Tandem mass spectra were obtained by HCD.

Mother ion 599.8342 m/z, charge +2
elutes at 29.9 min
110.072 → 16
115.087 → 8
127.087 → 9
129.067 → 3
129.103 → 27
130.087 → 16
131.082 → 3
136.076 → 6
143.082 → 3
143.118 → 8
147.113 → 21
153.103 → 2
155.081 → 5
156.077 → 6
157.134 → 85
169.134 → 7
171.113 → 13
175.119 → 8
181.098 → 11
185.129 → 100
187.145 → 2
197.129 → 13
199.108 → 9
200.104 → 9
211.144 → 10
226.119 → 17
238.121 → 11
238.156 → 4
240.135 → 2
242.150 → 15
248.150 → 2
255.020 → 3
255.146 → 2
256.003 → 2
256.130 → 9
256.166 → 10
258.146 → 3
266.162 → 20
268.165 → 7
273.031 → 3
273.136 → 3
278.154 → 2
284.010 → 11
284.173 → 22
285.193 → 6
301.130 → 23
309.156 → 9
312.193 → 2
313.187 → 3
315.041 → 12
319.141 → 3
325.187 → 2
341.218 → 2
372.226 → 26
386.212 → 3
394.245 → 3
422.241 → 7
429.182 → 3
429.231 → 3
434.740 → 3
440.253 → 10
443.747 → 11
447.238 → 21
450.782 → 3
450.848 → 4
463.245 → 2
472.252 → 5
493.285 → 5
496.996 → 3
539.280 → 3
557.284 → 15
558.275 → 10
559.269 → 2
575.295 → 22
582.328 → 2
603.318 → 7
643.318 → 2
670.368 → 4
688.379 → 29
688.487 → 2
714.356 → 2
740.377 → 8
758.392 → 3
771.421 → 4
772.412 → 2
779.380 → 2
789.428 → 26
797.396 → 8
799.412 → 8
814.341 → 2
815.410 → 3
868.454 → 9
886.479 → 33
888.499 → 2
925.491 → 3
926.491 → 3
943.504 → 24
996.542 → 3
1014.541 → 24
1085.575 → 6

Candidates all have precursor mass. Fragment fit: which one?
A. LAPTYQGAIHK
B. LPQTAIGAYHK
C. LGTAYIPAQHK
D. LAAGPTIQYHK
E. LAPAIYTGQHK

Option D, LAAGPTIQYHK. Matched fragment ions of the b and y series: 5 for A, 8 for B, 4 for C, 15 for D and 5 for E.

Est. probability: 0.99
Peak annotations: {"147.113": "y1", "284.173": "y2", "447.238": "y3", "575.295": "y4", "688.379": "y5", "789.428": "y6", "886.479": "y7", "443.747": "y7(2+)", "943.504": "y8", "472.252": "y8(2+)", "1014.541": "y9", "1085.575": "y10", "185.129": "b2", "256.166": "b3", "313.187": "b4", "129.103": "y1-H2O", "130.087": "y1-NH3", "266.162": "y2-H2O", "557.284": "y4-H2O", "771.421": "y6-H2O", "386.212": "y6-H2O(2+)", "434.740": "y7-H2O(2+)", "925.491": "y8-H2O", "463.245": "y8-H2O(2+)", "238.156": "b3-H2O", "157.134": "a2", "285.193": "a4", "115.087": "AA-CO internal", "127.087": "GP-CO internal", "129.067": "AG internal", "143.082": "AA internal", "155.081": "GP internal", "171.113": "PT-CO internal", "181.098": "PT-H2O internal", "199.108": "PT internal", "200.104": "AAG internal", "226.119": "AGP internal", "238.121": "GPT-H2O internal", "242.150": "IQ internal", "256.130": "GPT internal", "273.136": "YH-CO internal", "301.130": "YH internal", "312.193": "PTI internal", "440.253": "PTIQ internal", "603.318": "PTIQY internal", "740.377": "PTIQYH internal", "110.072": "immonium H", "136.076": "immonium Y"}